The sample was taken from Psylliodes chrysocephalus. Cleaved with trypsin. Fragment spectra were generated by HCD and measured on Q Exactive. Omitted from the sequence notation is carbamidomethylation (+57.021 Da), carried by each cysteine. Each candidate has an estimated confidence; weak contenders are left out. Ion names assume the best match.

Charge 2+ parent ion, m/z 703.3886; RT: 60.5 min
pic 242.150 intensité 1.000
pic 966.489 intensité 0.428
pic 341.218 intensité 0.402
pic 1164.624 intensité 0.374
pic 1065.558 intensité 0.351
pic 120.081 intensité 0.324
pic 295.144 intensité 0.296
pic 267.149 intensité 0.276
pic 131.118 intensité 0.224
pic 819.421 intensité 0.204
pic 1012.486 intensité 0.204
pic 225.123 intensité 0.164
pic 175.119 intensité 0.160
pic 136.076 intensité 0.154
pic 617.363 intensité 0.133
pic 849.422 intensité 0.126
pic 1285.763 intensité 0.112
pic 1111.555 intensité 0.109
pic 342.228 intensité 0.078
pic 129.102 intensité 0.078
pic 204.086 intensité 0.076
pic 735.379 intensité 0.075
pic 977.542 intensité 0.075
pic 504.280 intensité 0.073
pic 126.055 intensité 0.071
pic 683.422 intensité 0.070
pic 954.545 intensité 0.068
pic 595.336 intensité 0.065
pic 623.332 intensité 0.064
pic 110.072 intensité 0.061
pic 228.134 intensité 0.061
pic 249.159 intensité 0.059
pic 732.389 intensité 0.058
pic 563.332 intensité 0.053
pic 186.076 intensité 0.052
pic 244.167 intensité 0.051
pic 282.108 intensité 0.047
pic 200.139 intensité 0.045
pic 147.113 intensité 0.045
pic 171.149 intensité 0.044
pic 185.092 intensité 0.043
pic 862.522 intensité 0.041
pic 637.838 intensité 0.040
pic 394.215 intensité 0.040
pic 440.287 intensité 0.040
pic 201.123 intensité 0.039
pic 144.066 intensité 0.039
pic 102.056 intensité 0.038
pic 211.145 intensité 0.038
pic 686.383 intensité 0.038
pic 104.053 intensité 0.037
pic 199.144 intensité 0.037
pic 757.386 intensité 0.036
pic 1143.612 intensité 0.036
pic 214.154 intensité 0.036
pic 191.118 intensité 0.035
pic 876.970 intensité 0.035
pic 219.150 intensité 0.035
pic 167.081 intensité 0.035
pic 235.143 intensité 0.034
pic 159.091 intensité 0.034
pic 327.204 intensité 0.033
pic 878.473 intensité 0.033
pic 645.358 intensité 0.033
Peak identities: b2 (242.150), y8 (966.489), b3 (341.218), y10 (1164.624), y9 (1065.558), F immonium (120.081), y7 (819.421), b2-NH3 (225.123), y1 (175.119), y5 (617.363), y4 (504.280), int(QV) (228.134), y6 (732.389), int(QV-CO) (200.139), int(VV-CO) (171.149), y11-H2O++ (637.838), b4 (440.287), int(IS) (201.123), E immonium (102.056), int(VV) (199.144), a2 (214.154), int(QVV) (327.204)
Potential peptides: {"LQVVFSDISLER": "confident, 99%"}
Modifications: none
Share of listed intensity explained: 56%
Species: Psylliodes chrysocephalus